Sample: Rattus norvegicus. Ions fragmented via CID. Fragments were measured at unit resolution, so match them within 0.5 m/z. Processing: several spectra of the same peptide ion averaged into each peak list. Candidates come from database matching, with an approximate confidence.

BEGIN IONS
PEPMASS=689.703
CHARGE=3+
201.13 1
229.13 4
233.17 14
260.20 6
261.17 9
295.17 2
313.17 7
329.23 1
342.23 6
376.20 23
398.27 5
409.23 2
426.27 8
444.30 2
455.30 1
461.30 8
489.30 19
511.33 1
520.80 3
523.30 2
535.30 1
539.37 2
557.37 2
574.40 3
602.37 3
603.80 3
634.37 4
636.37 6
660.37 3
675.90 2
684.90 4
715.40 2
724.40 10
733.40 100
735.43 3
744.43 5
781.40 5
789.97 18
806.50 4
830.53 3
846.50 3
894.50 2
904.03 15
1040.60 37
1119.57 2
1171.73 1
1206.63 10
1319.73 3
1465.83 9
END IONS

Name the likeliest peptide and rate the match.
FIDLIPTNLPHAVTC(+57.02)DIK, 99%

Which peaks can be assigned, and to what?
a2+ 233.17, y2+ 260.20, b2+ 261.17, b3+ 376.20, a4+ 461.30, b4+ 489.30, y9++ 520.80, y4+ 535.30, a5+ 574.40, b5+ 602.37, y11++ 634.37, y5+ 636.37, y12-H2O++ 675.90, y12++ 684.90, y13-H2O++ 724.40, y13++ 733.40, y6+ 735.43, y14++ 789.97, y7+ 806.50, y15++ 846.50, y16++ 904.03, y9+ 1040.60, y13+ 1465.83